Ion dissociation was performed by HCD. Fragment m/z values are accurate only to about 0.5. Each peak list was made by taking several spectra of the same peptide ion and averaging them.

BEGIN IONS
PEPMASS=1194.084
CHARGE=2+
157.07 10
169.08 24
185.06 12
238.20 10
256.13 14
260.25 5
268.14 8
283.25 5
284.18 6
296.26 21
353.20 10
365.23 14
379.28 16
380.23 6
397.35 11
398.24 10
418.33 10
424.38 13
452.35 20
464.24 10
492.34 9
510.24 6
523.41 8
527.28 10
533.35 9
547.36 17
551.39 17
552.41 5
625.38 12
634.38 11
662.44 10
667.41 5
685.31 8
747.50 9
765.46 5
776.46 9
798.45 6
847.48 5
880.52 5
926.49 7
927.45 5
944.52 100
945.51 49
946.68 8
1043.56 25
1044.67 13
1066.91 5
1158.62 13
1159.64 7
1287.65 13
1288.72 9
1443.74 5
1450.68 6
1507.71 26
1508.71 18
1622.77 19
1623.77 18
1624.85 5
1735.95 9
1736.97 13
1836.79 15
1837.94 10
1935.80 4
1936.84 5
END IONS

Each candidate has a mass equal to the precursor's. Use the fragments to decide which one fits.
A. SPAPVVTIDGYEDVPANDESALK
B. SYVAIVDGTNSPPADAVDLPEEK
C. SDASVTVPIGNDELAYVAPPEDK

Candidate A: SPAPVVTIDGYEDVPANDESALK.

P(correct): 99%
Fragment assignments: a2 157.07, b2 185.06, b3-H2O 238.20, b3 256.13, y2 260.25, b4 353.20, y4 418.33, a5 424.38, b5 452.35, a6 523.41, b6-H2O 533.35, y5 547.36, b6 551.39, b6 isotope 552.41, b7-H2O 634.38, y6 662.44, b8-H2O 747.50, b8 765.46, y7 776.46, y8 847.48, b9 880.52, y9-H2O 926.49, y9 944.52, y9 isotope 945.51, y10 1043.56, y10 isotope 1044.67, y20^2+ 1066.91, y11 1158.62, y11 isotope 1159.64, y12 1287.65, y12 isotope 1288.72, b14 1443.74, y13 1450.68, y14 1507.71, y14 isotope 1508.71, y15 1622.77, y15 isotope 1623.77, y16 1735.95, y17 1836.79, y17 isotope 1837.94